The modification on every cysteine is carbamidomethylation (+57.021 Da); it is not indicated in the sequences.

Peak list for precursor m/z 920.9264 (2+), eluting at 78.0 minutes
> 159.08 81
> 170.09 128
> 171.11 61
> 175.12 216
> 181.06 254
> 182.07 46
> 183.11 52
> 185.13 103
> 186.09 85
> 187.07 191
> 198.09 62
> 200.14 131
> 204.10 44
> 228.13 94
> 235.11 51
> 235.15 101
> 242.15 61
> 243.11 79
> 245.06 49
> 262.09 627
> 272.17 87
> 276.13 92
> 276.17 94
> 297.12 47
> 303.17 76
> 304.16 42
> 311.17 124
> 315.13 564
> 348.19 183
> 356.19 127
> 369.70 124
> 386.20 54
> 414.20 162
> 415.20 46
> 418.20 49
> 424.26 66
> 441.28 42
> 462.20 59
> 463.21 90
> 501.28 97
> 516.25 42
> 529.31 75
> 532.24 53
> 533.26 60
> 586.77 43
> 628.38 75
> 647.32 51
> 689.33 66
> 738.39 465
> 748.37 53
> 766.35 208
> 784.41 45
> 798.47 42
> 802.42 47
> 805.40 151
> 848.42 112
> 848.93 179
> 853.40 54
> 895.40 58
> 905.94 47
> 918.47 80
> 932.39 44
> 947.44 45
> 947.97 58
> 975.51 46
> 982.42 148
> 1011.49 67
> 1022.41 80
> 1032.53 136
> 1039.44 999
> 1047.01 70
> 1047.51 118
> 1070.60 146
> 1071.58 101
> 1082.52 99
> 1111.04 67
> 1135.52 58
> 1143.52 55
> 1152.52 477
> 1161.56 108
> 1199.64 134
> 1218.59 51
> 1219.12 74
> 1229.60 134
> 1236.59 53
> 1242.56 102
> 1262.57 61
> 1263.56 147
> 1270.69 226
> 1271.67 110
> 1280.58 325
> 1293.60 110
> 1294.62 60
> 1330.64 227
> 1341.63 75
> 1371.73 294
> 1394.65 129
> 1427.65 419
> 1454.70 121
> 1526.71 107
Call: GEQVFQIGSESFNNER (prob. 99%)
Mods: none
Elemental formula: C78H117N23O29
Theoretical neutral mass: 1839.8388 Da
Error: -0.3 ppm
Matched intensity: 36%
Bond coverage: 13 of 15
From protein: Periplasmic L-asparaginase II (ansB, Q1LN10)
Location: 98-113
Protein's organism: Cupriavidus metallidurans
Precursor neutral mass: 1839.838 Da
Stretches of unproven order: G1-E2, S11-F12
Explained peaks:
m/z 175.12: y1
m/z 304.16: y2
m/z 418.20: y3
m/z 532.24: y4
m/z 766.35: y6
m/z 895.40: y7
m/z 982.42: y8
m/z 1039.44: y9
m/z 1152.52: y10
m/z 1280.58: y11
m/z 1427.65: y12
m/z 1526.71: y13
m/z 187.07: b2
m/z 315.13: b3
m/z 414.20: b4
m/z 689.33: b6
m/z 802.42: b7
m/z 1022.41: y9-NH3
m/z 1262.57: y11-H2O
m/z 1263.56: y11-NH3
m/z 297.12: b3-H2O
m/z 159.08: a2
m/z 386.20: a4
Likely co-fragmented peptide: IAYVTGGM[+15.9949]GGIGTAICQR, charge 2, m/z 920.96; its peaks: b2 185.13, b3 348.19, y3 463.21, y6 748.37, y7 805.40, y9 975.51, y10 1032.53, y12 1236.59, y13 1293.60, y14 1394.65

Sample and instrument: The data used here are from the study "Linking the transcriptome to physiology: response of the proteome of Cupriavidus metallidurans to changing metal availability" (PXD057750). This sample is of Cupriavidus metallidurans CH34 origin. The sample: medium: Tris-buffered mineral salt medium with sodium gluconate. Proteolytic enzyme: trypsin. Note that the data were acquired on Orbitrap Exploris 480 with HCD fragmentation.